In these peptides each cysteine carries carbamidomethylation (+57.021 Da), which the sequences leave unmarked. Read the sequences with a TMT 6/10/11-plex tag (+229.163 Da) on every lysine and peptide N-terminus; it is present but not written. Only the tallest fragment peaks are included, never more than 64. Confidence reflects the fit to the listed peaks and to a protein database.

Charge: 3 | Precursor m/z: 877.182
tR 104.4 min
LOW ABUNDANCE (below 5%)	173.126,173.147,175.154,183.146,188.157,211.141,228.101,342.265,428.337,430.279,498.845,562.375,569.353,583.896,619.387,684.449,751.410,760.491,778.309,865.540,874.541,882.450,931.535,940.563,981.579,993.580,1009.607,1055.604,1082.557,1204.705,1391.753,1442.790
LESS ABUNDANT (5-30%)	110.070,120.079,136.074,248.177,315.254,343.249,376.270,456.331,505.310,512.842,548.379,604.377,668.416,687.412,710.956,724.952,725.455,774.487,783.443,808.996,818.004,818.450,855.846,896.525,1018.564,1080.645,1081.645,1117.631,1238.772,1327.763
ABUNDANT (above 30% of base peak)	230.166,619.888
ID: ILPNKVDPLVSLMM(+15.99)VEK (confidence 0.95); or ILPNKVDPLVSLM(+15.99)MVEK (confidence 0.05)
Mods: oxidation on M14 | Chemical formula: C111[13C]12H212N23[15N]3O31S2 | Backbone bonds with an ion: 14 of 16 | Protein's organism: Mus musculus
Explained peaks, taking the likeliest candidate: y(1) at 376.270, y(2) at 505.310, y(3) at 604.377, y(4) at 751.410, y(5) at 882.450, y(7) at 1082.557, y(10) at 1391.753, b(1) at 343.249, b(2) at 456.331, b(5)²⁺ at 512.842, b(6)²⁺ at 562.375, b(7) at 1238.772, b(7)²⁺ at 619.888, b(8)²⁺ at 668.416, b(9)²⁺ at 724.952, b(10)²⁺ at 774.487, b(11)²⁺ at 818.004, b(12)²⁺ at 874.541, y(4)-CH4SO at 687.412, y(5)-CH4SO at 818.450, y(6)-CH4SO at 931.535, y(7)-CH4SO at 1018.564, y(8)-CH4SO at 1117.631, y(10)-CH4SO at 1327.763, y(11)-CH4SO at 1442.790, b(11)-H2O²⁺ at 808.996, b(12)-H2O²⁺ at 865.540, a(1) at 315.254, a(2) at 428.337, parent-CH4SO³⁺ at 855.846, internal-LP-CO at 183.146, internal-LP at 211.141, internal-PNK at 569.353, internal-PNKVD at 783.443, intact tag at 230.166, b(9)²⁺+i at 725.455

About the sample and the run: The sample under study is from Mus musculus. Sample conditions: run type: fraction series; material: striatum; mixed conditions: vehicle + L-dopa and sitagliptin + L-dopa; fraction: fraction 09. The peptides result from digestion with trypsin. Precursors were fragmented using HCD; instrument: Orbitrap Exploris 240.